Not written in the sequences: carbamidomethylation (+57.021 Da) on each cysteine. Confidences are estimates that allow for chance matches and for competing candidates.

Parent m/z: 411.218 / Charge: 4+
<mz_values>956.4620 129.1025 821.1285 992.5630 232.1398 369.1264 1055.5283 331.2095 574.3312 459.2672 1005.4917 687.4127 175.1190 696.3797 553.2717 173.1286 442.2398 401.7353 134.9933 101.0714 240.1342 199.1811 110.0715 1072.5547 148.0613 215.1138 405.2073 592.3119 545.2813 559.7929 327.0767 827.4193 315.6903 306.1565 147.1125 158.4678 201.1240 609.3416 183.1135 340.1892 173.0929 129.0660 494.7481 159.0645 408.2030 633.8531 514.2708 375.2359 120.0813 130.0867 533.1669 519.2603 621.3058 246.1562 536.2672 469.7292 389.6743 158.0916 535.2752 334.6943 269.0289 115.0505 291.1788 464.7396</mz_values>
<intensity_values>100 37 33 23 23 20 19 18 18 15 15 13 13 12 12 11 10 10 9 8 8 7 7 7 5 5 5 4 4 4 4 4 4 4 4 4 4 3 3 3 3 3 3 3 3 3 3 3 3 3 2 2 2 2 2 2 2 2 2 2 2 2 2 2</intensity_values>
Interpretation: TRLTHSMEVQQVGR
Est. probability: 99%
Also possible: n/a
Molecular formula: C67H116N24O22S | Share of listed intensity explained: 45% | Backbone bonds with an ion: 10 of 13 | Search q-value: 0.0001 | Species: Escherichia coli | Neutral mass: 1640.843 Da | Stretches of unproven order: R2-H5
Peak labels: 175.1190: y1, 232.1398: y2, 331.2095: y3, 459.2672: y4, 514.2708: y13^3, 609.3416: b5, 696.3797: b6, 827.4193: b7, 956.4620: b8, 1055.5283: b9, 158.0916: y1-17, 215.1138: y2-17, 442.2398: y4-17, 464.7396: y8-18^2, 405.2073: b7-18^2, 469.7292: b8-18^2, 519.2603: b9-18^2, 101.0714: Imm-Q, 110.0715: Imm-H

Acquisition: The biological material was derived from Escherichia coli. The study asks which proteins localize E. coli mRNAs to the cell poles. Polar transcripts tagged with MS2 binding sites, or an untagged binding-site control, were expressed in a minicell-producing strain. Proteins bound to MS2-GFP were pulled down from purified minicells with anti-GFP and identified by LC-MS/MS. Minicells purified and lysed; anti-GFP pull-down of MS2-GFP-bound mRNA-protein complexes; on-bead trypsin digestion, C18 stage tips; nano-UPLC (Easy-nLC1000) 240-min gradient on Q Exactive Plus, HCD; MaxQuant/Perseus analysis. Conditions of this sample: strain: chi1488 (minicell-producing); material: minicells (cell poles); extract: anti-GFP pull-down of MS2-GFP-bound RNA, on-bead tryptic digest. For digestion, trypsin was used. The measurements were made on Q Exactive Plus. Processing: isotope clusters collapsed and converted to charge 1; other peaks left as measured.